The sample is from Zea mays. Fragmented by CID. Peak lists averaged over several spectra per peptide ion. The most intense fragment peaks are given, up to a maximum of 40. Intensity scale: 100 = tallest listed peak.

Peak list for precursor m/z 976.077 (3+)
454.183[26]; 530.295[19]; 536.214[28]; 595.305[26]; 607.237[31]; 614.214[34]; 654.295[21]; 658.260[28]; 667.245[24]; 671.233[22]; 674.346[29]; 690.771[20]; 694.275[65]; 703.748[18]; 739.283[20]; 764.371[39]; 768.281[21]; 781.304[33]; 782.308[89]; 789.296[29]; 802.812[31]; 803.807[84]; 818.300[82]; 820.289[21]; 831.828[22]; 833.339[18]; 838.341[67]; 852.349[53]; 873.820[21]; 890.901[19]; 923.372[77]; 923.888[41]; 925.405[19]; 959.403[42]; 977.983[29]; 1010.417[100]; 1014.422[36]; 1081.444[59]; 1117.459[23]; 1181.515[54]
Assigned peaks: 536.21 -> y4, 607.24 -> y5 +A, 694.28 -> y6 +S, 781.30 -> y7 +S, 852.35 -> y8 +A, 923.37 -> y9 +A, 1010.42 -> y10 +S, 1081.44 -> y11 +A, 454.18 -> b4, 614.21 -> b5 +C(+57.02), 671.23 -> b6 +G, 818.30 -> b7 +F, 1014.42 -> b9 +PV, 802.81 -> b15²⁺, 838.34 -> b16²⁺ +A
Putative IDs: {"HGC(+57.02)VC(+57.02)GFPVC(+57.02)AC(+57.02)AGAAAVASAASSADMDR": "99%"}
Modifications: carbamidomethylation on C3, carbamidomethylation on C5, carbamidomethylation on C10 and carbamidomethylation on C12
Chemical formula: C116H184N38O41S5
Intensity explained: 49%